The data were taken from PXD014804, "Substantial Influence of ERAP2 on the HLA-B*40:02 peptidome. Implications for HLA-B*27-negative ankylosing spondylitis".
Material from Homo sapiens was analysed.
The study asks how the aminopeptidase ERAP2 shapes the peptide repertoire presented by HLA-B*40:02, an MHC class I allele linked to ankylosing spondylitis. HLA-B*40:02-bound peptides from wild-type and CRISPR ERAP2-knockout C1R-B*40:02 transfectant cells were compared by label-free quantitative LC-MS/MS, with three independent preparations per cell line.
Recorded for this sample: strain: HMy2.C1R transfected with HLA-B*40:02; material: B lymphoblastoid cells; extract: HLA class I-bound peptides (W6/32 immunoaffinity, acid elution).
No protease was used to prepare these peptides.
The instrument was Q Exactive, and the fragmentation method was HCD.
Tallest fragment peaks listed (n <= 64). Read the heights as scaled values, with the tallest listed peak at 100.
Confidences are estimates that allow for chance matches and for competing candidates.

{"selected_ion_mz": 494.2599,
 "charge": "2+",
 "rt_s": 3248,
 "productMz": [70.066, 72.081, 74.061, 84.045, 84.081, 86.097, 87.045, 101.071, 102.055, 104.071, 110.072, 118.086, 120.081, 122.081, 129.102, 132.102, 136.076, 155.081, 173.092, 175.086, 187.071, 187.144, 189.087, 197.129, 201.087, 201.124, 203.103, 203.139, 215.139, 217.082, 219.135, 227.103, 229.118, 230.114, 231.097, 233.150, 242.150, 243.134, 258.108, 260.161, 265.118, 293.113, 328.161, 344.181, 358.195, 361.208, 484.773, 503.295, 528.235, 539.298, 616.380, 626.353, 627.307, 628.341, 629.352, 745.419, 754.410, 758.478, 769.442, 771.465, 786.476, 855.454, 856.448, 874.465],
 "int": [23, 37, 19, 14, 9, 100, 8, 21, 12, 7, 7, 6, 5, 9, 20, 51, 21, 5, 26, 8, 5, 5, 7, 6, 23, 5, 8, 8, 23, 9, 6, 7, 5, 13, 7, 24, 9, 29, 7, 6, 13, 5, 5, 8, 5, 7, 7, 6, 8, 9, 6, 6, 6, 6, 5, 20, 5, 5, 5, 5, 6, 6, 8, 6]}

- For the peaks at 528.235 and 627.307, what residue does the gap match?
  The difference is 99.072, which corresponds to valine (V), residue mass 99.068.

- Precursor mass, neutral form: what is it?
  986.505 Da. Working: subtract the proton mass 1.00728 from the m/z, then multiply by 2.

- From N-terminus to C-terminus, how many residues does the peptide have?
  The peptide is 10 residues long.

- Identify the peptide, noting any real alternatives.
  * AEGAQAVTQL | 0.99

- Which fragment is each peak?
  132.102 (y1); 260.161 (y2); 361.208 (y3); 201.087 (b2); 258.108 (b3); 528.235 (b6); 627.307 (b7); 242.150 (y2-18); 243.134 (y2-17); 344.181 (y3-17); 173.092 (a2); 230.114 (a3); 187.071 (internal EG); 201.124 (internal VT); 328.161 (internal GAQA); 72.081 (Imm-V); 74.061 (Imm-T); 84.045 (Imm-E-18); 86.097 (Imm-L/I); 101.071 (Imm-Q); 102.055 (Imm-E)

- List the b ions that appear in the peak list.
  b2, b3, b6 and b7.

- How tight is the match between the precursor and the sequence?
  From the calculated m/z, 494.2589, an error of +2.0 ppm follows.

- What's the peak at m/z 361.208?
  Peak at m/z 361.208, assigned y3: the last 3 residues (TQL), charge 1+.

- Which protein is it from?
  AP-3 complex subunit delta-1 (AP3D1, O14617), residues 543 to 552.